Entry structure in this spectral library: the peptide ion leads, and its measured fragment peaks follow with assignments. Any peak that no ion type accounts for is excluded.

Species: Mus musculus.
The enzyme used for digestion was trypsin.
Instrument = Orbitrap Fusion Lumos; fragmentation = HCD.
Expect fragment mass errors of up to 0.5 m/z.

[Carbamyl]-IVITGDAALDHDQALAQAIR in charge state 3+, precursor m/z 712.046
129.2 561 a1
157.0 706 b1
175.1 197 y1
256.2 341 b2
369.4 205 b3
742.5 125 y7
747.0 442 y14^2
833.2 769 y16^2
883.7 999 y17^2
940.4 691 y18^2
989.6 198 y19^2
1122.7 194 y10
1237.7 123 y11
Reliability: highly likely, 90%

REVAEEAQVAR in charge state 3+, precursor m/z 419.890
129.1 117 a1
158.1 79 y1-NH3
175.1 362 y1
246.1 403 y2
286.2 130 b2
345.2 752 y3
357.3 180 a3
385.2 412 b3
386.3 147 b3+i
428.2 265 a4 or y8-H2O^2
456.3 999 b4
473.3 666 y4
474.3 180 y4+i
527.3 100 y5-NH3
544.3 491 y5
545.3 146 y5+i
585.3 873 b5
586.3 265 b5+i
655.4 93 y6-H2O
673.4 205 y6
674.5 63 y6+i
696.4 60 b6-H2O
714.4 735 b6
715.4 289 b6+i
767.4 81 b7-H2O
785.4 168 b7
786.4 78 b7+i
802.5 55 y7
913.5 65 b8
Reliability: almost certain, 99%